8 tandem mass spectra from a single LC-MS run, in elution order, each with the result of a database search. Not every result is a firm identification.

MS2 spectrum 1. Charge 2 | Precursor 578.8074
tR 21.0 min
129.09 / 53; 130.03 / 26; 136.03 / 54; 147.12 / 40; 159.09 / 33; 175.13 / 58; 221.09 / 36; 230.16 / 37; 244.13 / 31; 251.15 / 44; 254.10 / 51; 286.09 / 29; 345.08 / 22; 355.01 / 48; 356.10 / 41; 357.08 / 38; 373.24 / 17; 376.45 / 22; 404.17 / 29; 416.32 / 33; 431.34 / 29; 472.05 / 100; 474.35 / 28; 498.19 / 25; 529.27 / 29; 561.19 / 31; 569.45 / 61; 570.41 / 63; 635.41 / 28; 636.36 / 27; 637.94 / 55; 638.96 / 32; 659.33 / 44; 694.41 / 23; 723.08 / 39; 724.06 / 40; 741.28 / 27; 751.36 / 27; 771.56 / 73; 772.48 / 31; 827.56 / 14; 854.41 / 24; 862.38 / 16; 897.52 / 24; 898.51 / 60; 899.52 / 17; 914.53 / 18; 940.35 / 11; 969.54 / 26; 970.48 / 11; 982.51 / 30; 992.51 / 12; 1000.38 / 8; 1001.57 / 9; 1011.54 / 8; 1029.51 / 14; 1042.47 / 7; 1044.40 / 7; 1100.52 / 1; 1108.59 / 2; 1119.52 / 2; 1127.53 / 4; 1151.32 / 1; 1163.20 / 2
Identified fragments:
y1 +R: 175.13
y3 +LQ: 416.32
y10(2+): 529.27
b4: 355.01
b8: 741.28
b9 +L: 854.41
b10 +Q: 982.51
y2-NH3: 286.09
a2: 159.09
Candidate sequences: {"VSPASQGNLQR": "outside chance, 35%"}
Observed mass: 1155.600 Da

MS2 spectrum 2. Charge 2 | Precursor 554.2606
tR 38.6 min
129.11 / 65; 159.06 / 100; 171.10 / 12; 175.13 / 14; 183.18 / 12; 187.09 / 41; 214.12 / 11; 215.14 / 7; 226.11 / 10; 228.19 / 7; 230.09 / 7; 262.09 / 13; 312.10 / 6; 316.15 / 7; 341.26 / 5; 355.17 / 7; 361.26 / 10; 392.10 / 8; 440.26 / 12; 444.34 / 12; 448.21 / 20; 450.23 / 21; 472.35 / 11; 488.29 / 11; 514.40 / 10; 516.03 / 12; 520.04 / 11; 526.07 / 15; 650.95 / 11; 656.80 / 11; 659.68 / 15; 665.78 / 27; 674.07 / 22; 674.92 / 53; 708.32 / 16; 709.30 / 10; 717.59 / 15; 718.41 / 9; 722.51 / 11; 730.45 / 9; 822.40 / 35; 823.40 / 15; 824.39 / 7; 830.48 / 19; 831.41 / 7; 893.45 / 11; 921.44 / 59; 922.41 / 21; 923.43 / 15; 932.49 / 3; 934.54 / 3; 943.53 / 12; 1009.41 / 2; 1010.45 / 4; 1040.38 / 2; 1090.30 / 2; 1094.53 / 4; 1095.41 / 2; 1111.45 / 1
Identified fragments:
y2 +DK: 262.09
y3 +W: 448.21
y5 +ME: 708.32
y6 +N: 822.40
y7 +V: 921.44
b2 +SV: 187.09
y1-H2O: 129.11
Imm-W: 159.06
y5 M+1: 709.30
y6 M+1: 823.40
y7 M+1: 922.41
Candidate sequences: {"SVVNMEWDK": "favoured, 80%"}
Observed mass: 1106.507 Da

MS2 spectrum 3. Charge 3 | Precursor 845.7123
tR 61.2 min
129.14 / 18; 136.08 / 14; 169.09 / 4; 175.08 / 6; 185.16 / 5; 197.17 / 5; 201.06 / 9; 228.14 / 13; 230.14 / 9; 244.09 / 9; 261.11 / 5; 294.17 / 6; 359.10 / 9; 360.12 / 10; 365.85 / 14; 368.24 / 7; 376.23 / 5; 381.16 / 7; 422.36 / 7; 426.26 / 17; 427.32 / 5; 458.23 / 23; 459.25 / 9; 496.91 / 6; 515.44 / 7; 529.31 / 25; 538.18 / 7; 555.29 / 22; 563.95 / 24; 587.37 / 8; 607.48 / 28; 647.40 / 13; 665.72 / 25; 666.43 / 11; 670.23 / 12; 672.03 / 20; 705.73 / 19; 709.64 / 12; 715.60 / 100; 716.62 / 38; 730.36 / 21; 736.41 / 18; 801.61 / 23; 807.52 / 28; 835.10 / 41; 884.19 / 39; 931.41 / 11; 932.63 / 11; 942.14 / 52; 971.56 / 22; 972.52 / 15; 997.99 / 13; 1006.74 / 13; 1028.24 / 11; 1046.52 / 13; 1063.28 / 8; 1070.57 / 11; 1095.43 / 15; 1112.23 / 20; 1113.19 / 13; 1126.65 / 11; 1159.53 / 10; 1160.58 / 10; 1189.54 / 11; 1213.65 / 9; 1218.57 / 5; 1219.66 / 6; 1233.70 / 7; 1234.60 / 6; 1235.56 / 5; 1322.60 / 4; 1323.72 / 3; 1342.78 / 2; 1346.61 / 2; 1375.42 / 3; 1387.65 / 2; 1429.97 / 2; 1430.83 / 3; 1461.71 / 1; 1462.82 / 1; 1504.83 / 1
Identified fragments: nothing assigned
Candidate sequences: unknown
Observed mass: 2534.115 Da

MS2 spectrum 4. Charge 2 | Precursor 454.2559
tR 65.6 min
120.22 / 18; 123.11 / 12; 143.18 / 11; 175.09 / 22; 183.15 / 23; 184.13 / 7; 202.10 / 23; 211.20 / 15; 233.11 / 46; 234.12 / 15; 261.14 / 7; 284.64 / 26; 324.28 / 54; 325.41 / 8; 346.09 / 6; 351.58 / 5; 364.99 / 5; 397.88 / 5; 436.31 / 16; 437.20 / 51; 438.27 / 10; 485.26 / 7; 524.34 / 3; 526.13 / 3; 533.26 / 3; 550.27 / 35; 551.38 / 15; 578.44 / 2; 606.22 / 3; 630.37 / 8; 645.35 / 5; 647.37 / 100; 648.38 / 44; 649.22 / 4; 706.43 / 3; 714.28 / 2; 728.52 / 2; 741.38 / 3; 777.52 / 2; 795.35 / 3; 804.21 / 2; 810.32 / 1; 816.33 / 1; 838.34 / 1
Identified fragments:
y1 +R: 175.09
y3 +FD: 437.20
y4 +L: 550.27
y5 +P: 647.37
y5(2+): 324.28
b2 +FL: 261.14
y4-NH3: 533.26
y5-NH3: 630.37
a2: 233.11
y3 M+1: 438.27
y4 M+1: 551.38
y5 M+1: 648.38
Candidate sequences: {"FLPLFDR": "favoured, 75%"}
Observed mass: 906.497 Da

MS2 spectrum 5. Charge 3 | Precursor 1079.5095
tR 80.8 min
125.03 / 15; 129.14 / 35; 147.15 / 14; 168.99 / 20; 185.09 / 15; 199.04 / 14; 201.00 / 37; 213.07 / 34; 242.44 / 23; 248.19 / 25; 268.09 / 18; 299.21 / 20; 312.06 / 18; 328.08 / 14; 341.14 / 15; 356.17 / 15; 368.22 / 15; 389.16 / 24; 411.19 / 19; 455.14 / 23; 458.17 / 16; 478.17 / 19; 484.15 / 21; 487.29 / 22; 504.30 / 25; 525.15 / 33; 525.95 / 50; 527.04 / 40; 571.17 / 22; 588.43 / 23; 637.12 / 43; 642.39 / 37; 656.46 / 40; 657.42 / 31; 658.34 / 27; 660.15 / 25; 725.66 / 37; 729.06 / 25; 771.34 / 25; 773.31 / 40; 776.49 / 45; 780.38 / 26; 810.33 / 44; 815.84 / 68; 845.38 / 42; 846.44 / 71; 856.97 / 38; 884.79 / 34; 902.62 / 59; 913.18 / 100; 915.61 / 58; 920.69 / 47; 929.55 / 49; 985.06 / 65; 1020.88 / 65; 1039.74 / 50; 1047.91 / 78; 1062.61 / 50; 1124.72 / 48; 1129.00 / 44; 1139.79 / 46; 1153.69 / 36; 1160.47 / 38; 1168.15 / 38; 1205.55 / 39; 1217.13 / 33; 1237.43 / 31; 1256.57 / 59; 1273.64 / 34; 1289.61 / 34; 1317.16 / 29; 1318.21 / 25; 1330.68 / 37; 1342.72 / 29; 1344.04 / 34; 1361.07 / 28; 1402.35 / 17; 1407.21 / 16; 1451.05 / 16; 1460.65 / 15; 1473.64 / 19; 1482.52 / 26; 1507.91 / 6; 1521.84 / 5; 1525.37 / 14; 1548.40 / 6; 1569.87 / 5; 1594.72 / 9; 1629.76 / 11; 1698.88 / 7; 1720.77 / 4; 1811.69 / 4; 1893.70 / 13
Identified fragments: nothing assigned
Candidate sequences: unassigned
Observed mass: 3235.507 Da

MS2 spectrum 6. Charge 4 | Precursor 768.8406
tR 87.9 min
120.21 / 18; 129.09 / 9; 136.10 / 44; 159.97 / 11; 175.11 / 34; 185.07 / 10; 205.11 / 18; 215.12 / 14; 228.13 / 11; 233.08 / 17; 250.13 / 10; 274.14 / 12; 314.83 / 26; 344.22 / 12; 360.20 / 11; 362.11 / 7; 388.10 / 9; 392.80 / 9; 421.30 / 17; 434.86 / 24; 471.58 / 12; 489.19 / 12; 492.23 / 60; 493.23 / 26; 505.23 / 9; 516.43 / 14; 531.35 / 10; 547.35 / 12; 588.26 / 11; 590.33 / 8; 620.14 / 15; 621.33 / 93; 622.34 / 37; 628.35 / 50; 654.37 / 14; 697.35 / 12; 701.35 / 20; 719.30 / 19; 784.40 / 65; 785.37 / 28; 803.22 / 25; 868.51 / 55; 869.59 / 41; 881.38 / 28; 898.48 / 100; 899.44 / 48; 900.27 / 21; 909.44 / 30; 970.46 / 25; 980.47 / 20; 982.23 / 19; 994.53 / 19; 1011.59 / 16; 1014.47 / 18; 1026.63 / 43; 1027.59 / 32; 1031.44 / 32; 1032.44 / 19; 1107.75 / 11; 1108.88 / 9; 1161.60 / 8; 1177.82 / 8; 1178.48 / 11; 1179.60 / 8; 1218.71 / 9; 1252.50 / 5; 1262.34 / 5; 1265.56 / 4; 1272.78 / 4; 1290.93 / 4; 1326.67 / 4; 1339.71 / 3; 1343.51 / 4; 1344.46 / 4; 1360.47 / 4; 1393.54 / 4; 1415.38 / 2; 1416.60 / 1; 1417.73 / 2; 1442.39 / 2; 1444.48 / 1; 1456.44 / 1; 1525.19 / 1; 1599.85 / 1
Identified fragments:
y1 +R: 175.11
y2 +V: 274.14
y3 +F: 421.30
y4 +A: 492.23
y5 +E: 621.33
y6 +Y: 784.40
y6(2+): 392.80
y7 +N: 898.48
y8 +I: 1011.59
y17(3+): 628.35
y21(2+): 1177.82
b2 +MT: 233.08
b3 +E: 362.11
b5 +EE: 620.14
b6 +V: 719.30
b6(2+): 360.20
b19(2+): 1031.44
b23(2+): 1290.93
b24(2+) +A: 1326.67
y7-NH3: 881.38
y8-NH3: 994.53
y15-H2O(2+): 868.51
b2-H2O: 215.12
b3-H2O: 344.22
b6-H2O: 701.35
a2: 205.11
Imm-F: 120.21
Imm-Y: 136.10
y4 M+1: 493.23
y5 M+1: 622.34
y6 M+1: 785.37
y7 M+1: 899.44
Candidate sequences: {"MTEEEVEMLVAGHEDSNGCINYEAFVR": "probable, 90%"}
Observed mass: 3071.333 Da

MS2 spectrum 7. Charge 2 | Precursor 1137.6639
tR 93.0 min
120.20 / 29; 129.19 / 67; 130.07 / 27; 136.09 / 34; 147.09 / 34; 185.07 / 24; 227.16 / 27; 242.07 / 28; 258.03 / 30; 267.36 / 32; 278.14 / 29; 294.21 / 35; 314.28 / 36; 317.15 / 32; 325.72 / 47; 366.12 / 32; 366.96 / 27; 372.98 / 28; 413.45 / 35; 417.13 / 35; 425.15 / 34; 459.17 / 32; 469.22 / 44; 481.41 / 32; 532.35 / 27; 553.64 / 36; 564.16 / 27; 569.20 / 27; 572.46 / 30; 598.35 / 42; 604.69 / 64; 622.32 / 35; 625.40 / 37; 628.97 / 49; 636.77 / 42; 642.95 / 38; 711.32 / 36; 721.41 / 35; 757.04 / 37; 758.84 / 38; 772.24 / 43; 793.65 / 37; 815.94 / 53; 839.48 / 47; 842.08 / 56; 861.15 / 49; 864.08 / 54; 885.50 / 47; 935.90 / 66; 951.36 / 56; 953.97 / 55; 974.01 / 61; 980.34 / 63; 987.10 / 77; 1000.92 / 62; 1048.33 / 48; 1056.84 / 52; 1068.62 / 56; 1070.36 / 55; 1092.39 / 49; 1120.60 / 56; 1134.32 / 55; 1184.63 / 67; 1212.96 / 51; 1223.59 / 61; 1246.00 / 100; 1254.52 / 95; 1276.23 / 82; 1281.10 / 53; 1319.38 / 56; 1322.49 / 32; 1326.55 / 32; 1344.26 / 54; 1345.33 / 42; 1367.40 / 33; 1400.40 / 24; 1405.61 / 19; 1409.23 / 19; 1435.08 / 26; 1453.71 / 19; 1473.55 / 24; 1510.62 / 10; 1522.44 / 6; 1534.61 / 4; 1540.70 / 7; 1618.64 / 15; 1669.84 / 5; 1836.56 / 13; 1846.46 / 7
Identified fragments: nothing assigned
Candidate sequences: no confident match
Observed mass: 2273.313 Da

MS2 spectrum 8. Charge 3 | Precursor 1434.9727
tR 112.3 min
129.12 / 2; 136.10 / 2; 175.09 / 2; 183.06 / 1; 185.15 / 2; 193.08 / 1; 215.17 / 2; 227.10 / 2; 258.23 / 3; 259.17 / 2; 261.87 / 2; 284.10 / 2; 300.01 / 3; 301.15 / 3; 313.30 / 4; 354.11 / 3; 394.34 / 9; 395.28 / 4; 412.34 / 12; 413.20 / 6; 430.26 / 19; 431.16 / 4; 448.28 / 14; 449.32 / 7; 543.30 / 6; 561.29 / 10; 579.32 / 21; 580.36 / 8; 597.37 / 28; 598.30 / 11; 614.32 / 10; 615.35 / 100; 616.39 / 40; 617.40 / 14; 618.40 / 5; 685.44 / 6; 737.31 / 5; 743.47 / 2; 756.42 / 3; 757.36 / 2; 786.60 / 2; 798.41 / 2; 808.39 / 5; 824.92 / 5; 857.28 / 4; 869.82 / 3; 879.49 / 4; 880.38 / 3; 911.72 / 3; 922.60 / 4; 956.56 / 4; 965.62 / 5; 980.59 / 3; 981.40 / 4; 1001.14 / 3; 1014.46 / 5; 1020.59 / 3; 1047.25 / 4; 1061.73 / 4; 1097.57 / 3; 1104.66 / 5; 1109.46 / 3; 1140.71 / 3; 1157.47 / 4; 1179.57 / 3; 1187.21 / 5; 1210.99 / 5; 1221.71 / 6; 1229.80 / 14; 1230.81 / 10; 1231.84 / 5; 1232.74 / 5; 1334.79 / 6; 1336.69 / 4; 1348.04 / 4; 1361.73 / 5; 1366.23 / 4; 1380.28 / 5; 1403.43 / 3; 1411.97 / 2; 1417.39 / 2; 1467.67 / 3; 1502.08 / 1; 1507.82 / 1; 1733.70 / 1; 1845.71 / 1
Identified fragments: nothing assigned
Candidate sequences: unidentified
Observed mass: 4301.896 Da

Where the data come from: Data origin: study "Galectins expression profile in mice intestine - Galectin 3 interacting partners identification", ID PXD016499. Source species: Mus musculus. Jejunum enterocyte lysates (Triton X-100/NP40); lactose-agarose pull-down with on-bead trypsin/LysC digestion, or Gal3-His Ni-NTA pull-down, SDS-PAGE band, in-gel digestion, StageTip desalting; nanoLC-MS/MS on Q Exactive HF-X or Orbitrap Fusion. Experimental condition: strain: C57BL/6; material: jejunum enterocytes. Digested with trypsin. Ions fragmented via HCD. Fragments were measured at unit resolution, so match them within 0.5 m/z.